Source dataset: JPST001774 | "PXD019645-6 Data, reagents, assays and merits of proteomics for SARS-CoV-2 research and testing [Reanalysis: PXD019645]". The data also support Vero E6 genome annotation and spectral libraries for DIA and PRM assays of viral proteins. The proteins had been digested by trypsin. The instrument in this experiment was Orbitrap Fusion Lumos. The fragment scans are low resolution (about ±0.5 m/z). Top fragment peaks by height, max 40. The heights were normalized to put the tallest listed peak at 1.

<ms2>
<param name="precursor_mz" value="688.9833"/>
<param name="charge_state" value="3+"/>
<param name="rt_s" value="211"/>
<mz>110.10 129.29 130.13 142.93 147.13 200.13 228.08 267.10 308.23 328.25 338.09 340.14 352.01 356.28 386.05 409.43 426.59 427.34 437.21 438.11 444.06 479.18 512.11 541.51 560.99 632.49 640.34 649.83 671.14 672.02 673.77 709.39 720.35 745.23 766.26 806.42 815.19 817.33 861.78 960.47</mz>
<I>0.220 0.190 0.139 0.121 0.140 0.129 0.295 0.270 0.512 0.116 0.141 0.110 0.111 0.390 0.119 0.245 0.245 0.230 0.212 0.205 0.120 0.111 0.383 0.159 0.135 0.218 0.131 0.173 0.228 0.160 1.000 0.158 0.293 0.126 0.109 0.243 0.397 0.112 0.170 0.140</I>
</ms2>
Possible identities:
1. VAHEPDAPPEDKESESEAK	0.90
Modifications: none | Formula: C86H133N23O36 | Share of listed intensity explained: 46% | Cleavages seen: 7 of 18 | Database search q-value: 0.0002 | Stretches of unproven order: V1-H3, D6-A7, P9-E10, D11-A18
Fragment assignments: {"y1 +K": 147.13, "y9++": 512.11, "y12++ +PPE": 673.77, "y14++ +DA": 766.26, "y15++ +P": 815.19, "b3 +VAH": 308.23, "b4 +E": 437.21, "b7 +PDA": 720.35, "b8 +P": 817.33, "b8++": 409.43, "y2-H2O": 200.13, "y17+++ or y6-H2O": 632.49, "imm. H": 110.10}